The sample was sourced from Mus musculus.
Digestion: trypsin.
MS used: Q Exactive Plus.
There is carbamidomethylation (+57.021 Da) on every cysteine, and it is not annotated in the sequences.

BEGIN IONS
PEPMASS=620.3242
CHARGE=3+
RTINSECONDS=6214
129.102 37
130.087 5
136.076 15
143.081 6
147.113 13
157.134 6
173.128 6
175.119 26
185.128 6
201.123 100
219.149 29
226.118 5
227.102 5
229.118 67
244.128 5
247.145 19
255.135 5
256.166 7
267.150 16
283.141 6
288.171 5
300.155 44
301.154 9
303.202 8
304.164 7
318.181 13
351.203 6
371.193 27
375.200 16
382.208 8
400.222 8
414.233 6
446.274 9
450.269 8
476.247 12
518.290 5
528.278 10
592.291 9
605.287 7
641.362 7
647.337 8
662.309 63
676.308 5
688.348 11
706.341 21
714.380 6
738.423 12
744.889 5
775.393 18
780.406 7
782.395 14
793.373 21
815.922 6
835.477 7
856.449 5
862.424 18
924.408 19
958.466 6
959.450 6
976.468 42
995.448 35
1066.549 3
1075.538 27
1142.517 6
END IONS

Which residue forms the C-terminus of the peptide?
Arginine (R).

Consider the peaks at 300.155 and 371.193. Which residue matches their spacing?
Peak-to-peak difference 71.038; matches alanine (A), residue mass 71.037.

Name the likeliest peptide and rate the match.
DLAALGDKVNSLGETAQ(deam)R (prob. 99%)

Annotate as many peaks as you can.
201.123 → a(2)
229.118 → b(2)
662.309 → y(6)
300.155 → b(3)
976.468 → y(9)
371.193 → b(4)
1075.538 → y(10)
175.119 → y(1)
775.393 → y(7)
862.424 → y(8)
375.200 → y(3)
476.247 → y(4)
688.348 → y(13)^2+
400.222 → int(GDKV)
304.164 → y(2)
256.166 → int(LAA)
605.287 → y(5)
780.406 → y(15)^2+
959.450 → y(9)-NH3
815.922 → y(16)^2+
185.128 → int(LA)
958.466 → y(9)-H2O
143.081 → int(AA)
157.134 → int(LA-CO)
414.233 → int(LGDK)
244.128 → int(DK)
744.889 → y(14)^2+
1066.549 → b(11)-H2O

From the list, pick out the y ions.
y1, y2, y3, y4, y5, y6, y7, y8, y9, y10, y13, y14, y15 and y16.

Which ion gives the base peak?
Peak at m/z 201.123, assigned a(2): the first 2 residues (DL), charge 1+, minus CO.

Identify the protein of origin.
Spectrin alpha chain, non-erythrocytic 1 (Sptan1, P16546), residues 1281 to 1298.